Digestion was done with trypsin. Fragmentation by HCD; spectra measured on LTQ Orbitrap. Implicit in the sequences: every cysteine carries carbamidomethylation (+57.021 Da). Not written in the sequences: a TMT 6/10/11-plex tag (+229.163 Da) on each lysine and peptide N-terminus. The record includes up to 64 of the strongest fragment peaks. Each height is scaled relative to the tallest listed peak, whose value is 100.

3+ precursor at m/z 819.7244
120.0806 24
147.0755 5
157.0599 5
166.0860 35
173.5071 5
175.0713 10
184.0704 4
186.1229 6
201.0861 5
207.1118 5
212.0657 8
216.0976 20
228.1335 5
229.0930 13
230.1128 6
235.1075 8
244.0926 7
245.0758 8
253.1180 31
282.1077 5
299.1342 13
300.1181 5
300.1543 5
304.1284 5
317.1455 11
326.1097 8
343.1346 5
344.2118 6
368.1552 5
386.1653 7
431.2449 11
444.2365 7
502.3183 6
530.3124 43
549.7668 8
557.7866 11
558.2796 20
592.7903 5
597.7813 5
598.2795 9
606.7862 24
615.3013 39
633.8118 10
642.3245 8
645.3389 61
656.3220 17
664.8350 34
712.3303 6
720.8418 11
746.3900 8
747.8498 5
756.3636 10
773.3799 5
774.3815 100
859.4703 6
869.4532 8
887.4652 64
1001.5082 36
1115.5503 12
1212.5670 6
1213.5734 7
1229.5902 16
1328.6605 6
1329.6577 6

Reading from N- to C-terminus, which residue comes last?
Phenylalanine (F)

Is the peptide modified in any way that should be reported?
None.

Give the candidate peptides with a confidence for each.
NSVDELNNNVEAVSQTSSSSF
Estimated confidence: 99%

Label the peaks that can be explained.
imm. F at 120.0806, int(SS-CO) at 147.0755, int(SS-H2O) at 157.0599, y1 at 166.0860, int(SS) at 175.0713, int(EA) at 201.0861, int(SQ) at 216.0976, int(LN) at 228.1335, int(NN) at 229.0930, int(QT) at 230.1128, y2-H2O at 235.1075, int(DE) at 245.0758, y2 at 253.1180, int(SQT-H2O) at 299.1342, int(VEA) at 300.1543, int(SQT) at 317.1455, int(NNN) at 343.1346, b1 at 344.2118, b2 at 431.2449, a3 at 502.3183, b3 at 530.3124, b4 at 645.3389, a5 at 746.3900, b5-H2O at 756.3636, b5 at 774.3815, a6 at 859.4703, b6-H2O at 869.4532, b6 at 887.4652, b7 at 1001.5082, b8 at 1115.5503, b9-NH3 at 1212.5670, b9-NH3 isotope at 1213.5734, b9 at 1229.5902, b10 at 1328.6605, b10 isotope at 1329.6577

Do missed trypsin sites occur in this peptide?
No site was missed.